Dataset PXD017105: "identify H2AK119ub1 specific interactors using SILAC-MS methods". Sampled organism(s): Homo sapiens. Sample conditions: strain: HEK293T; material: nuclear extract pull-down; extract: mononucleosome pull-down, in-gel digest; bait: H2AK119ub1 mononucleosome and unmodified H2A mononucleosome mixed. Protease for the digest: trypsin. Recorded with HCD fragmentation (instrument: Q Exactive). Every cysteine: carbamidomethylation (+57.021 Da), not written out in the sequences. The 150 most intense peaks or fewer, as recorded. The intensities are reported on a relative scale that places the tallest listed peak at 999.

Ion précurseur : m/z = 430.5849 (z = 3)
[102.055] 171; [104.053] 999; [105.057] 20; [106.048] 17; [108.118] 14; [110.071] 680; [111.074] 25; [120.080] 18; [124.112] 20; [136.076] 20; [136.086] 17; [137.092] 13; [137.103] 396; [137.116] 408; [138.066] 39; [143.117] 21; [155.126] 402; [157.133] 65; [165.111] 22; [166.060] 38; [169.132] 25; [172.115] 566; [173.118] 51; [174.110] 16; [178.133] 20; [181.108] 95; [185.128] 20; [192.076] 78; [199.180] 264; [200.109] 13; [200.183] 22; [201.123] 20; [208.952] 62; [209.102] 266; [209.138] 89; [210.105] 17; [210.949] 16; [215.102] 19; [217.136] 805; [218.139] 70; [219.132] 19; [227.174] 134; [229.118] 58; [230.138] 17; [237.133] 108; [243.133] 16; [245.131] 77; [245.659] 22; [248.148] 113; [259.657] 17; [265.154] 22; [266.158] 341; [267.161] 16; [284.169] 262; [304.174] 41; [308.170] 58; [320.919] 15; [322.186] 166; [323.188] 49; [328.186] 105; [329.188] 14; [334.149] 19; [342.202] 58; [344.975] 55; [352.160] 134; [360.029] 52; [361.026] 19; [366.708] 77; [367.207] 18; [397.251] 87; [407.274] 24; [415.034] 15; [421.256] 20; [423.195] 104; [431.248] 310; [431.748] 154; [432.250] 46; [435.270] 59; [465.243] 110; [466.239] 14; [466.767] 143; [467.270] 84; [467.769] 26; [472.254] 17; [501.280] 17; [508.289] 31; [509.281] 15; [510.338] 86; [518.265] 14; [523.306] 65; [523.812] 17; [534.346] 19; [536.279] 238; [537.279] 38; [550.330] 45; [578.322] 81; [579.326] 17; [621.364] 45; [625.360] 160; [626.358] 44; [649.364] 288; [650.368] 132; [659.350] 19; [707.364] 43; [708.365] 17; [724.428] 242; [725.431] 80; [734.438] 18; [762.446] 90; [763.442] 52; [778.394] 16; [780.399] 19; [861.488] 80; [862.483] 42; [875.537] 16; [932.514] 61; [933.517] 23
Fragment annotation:
102.06,immonium E
104.05,immonium M
105.06,immonium M isotope
110.07,immonium H
111.07,immonium H isotope
137.12,y1-18
155.13,y1
157.13,internal-LA-28
181.11,internal-AH-28
185.13,internal-LA
199.18,internal-LL-28
200.18,internal-LL-28 isotope
201.12,internal-DL-28
209.10,internal-AH
209.14,internal-HV-28
210.11,internal-AH isotope
215.10,internal-VD
217.14,a2
218.14,a2 isotope
227.17,internal-LL
229.12,internal-DL
237.13,internal-HV
243.13,internal-IE
245.13,b2
266.16,y2-18
267.16,y2-18 isotope
284.17,y2
304.17,y5-18^2
308.17,internal-AHV
322.19,internal-LAH
323.19,internal-LAH isotope
328.19,internal-VDL
329.19,internal-VDL isotope
342.20,internal-DLI
352.16,internal-HVD
397.25,y3
421.26,internal-LAHV
423.20,internal-AHVD
435.27,internal-LLAH
465.24,internal-HVDL
466.77,y8^2
467.27,y8^2 isotope
467.77,y8^2 2nd isotope
510.34,y4
523.31,y9^2
523.81,y9^2 isotope
625.36,y5
626.36,y5 isotope
724.43,y6
725.43,y6 isotope
780.40,b7
861.49,y7
862.48,y7 isotope
932.51,y8
933.52,y8 isotope
Plausible peptides:
1. MLLAHVDLIEK(+8.01) (very strong, 99%)
Modified residues: a heavy SILAC label on K11
Elemental formula: C52[13C]6H100N12[15N]2O16S
Precursor mass error: +1.9 ppm
Backbone bonds with an ion: 9 of 10
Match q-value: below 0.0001
Protein's organism: Homo sapiens
Stretches of unproven order: M1-L2